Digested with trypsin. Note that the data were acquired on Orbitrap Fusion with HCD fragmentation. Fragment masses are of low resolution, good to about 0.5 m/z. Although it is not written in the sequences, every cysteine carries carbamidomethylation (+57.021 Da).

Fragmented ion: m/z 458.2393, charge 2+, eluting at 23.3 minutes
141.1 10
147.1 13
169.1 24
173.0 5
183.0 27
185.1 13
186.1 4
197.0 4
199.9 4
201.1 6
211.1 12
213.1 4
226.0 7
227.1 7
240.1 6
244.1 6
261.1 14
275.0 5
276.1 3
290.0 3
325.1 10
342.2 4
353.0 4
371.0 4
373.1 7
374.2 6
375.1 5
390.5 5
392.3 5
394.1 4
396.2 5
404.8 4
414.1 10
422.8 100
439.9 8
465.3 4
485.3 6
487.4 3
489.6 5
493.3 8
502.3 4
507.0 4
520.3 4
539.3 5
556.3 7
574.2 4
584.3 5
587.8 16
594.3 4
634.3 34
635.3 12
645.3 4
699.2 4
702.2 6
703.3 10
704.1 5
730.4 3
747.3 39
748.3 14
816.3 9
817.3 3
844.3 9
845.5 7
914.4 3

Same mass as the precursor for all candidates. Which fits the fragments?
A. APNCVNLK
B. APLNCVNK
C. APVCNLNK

B - APLNCVNK.

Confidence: 99%
Annotation:
| m/z | ion |
|---|---|
| 141.1 | a2 |
| 147.1 | y1 |
| 169.1 | b2 |
| 244.1 | y2-NH3 |
| 261.1 | y2 |
| 342.2 | y3-H2O |
| 396.2 | b4 |
| 422.8 | y7 2+ |
| 520.3 | y4 |
| 539.3 | b5-NH3 |
| 556.3 | b5 |
| 634.3 | y5 |
| 635.3 | y5 isotope |
| 730.4 | y6-NH3 |
| 747.3 | y6 |
| 748.3 | y6 isotope |
| 844.3 | y7 |